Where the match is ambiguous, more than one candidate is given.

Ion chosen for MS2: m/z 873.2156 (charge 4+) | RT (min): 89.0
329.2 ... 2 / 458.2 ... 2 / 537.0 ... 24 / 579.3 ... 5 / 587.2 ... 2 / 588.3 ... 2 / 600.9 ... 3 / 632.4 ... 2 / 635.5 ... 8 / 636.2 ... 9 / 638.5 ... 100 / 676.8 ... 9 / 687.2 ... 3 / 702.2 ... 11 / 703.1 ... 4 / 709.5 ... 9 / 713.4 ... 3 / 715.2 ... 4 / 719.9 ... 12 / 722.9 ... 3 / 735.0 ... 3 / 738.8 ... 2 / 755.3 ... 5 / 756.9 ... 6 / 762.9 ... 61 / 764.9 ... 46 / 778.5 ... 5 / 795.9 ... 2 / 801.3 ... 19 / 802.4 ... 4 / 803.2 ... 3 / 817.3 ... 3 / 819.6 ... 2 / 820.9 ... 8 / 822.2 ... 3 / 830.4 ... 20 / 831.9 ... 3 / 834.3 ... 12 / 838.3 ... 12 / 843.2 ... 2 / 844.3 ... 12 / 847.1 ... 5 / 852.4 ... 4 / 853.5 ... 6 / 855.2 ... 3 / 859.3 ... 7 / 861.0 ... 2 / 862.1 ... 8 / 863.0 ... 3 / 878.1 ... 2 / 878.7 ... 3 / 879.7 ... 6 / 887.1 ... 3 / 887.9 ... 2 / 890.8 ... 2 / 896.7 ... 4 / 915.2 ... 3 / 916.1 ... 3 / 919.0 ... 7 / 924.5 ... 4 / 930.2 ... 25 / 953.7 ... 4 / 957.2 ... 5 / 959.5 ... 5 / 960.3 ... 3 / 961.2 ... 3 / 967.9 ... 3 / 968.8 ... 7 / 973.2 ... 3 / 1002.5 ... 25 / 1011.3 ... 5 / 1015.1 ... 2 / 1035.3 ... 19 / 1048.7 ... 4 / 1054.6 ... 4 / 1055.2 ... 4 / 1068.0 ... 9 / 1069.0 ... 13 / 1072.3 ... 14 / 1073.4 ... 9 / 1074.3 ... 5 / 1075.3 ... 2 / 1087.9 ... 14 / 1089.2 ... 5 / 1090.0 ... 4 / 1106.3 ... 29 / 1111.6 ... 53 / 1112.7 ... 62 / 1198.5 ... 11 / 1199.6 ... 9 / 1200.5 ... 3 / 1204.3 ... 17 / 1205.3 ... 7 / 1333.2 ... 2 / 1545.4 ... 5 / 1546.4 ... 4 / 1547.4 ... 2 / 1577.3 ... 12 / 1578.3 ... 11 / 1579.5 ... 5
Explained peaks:
b1	329.2
b3	587.2
y13^3	638.5
y14^3	676.8
b4	702.2
b4 isotope	703.1
y6	715.2
y15^3	719.9
y16^3	762.9
b13^3	764.9
y12^2	778.5
y17^3	801.3
y18^3	844.3
y20^3	930.2
y13^2	957.2
b12^2	967.9
y9	1002.5
b21^3	1035.3
b7	1089.2
y11	1198.5
y11 isotope	1199.6
b8	1204.3
b8 isotope	1205.3
b11	1577.3
b11 isotope	1578.3
Hits:
  [TMT6plex]-VEEDEEEDEEDK[TMT6plex]K[TMT6plex]PVSLSTQVVLR | 99%
Molecular formula: C141[13C]12H252N33[15N]3O55 | Calculated monoisotopic mass: 3488.8342 Da | Precursor mass error: -0.3 ppm | Share of listed intensity explained: 46% | Bonds covered: 14 of 23 | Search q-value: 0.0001 | Species: Mus musculus | Neutral mass: 3488.833 Da | Residues whose order the peaks leave open: P14-V15, S16-S18, T19-V21, V22-R24

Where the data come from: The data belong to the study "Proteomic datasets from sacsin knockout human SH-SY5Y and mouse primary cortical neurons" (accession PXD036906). Material from Mus musculus was analysed. Enzyme: trypsin. Fragmentation was done with CID. The fragment scans are low resolution (about ±0.5 m/z).